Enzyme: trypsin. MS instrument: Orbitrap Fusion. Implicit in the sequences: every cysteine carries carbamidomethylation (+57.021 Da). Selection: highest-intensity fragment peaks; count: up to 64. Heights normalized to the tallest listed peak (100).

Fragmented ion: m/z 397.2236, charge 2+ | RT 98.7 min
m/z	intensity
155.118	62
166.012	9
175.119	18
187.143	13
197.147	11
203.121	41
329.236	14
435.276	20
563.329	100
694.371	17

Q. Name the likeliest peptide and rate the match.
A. {"VMAGFLR": "99%"}

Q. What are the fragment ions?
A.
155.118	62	unknown
166.012	9	unknown
175.119	18	y1
187.143	13	unknown
197.147	11	unknown
203.121	41	a2
329.236	14	unknown
435.276	20	y3
563.329	100	y5
694.371	17	y6

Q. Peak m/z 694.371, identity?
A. m/z 694.371 is labelled y6, which refers to the last 6 residues (MAGFLR), charge 1+.

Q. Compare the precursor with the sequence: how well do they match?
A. theoretical_mz=397.2231; error=+1.3 ppm.

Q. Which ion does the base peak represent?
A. m/z 563.329 is assigned as y5, that is, the last 5 residues (AGFLR), charge 1+.